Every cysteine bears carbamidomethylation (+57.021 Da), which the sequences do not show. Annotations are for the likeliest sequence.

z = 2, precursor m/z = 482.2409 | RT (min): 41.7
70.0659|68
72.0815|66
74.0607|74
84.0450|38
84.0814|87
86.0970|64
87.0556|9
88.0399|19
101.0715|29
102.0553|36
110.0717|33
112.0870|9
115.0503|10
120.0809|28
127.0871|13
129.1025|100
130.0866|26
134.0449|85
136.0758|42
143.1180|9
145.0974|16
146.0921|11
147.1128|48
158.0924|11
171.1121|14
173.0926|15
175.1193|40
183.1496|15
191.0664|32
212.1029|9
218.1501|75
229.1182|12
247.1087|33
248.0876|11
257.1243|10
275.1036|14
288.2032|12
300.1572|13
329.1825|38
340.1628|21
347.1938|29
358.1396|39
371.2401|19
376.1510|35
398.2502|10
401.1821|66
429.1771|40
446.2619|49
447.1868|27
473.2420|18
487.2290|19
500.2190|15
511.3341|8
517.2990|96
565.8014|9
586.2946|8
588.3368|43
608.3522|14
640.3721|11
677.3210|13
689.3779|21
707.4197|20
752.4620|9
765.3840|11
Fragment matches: 147.1128 (y1); 218.1501 (y2); 347.1938 (y3); 446.2619 (y4); 517.2990 (y5); 588.3368 (y6); 689.3779 (y7); 275.1036 (b2); 376.1510 (b3); 447.1868 (b4); 129.1025 (y1-H2O); 130.0866 (y1-NH3); 329.1825 (y3-H2O); 358.1396 (b3-H2O); 429.1771 (b4-H2O); 500.2190 (b5-H2O); 84.0450 (a1); 247.1087 (a2); 473.2420 (precursor-H2O++); 143.1180 (int AV-CO); 145.0974 (int TA-CO); 171.1121 (int AV); 173.0926 (int TA); 229.1182 (int VE); 300.1572 (int AVE); 72.0815 (imm(V)); 74.0607 (imm(T)); 84.0814 (imm(K-NH3)); 102.0553 (imm(E)); 136.0758 (imm(Y))
Candidate: [Glu->pyro-Glu]-EYTAAVEAK [75%]; else anything else [25%]

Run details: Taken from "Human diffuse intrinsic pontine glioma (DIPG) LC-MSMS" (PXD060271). Sample from Homo sapiens. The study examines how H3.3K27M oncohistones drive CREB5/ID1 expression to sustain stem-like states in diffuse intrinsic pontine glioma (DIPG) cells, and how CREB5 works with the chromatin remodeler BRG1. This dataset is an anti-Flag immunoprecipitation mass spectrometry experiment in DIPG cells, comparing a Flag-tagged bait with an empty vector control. Recorded for this sample: material: cells; extract: anti-Flag immunoprecipitation. The digestion used trypsin. Recorded with HCD fragmentation (instrument: Q Exactive HF).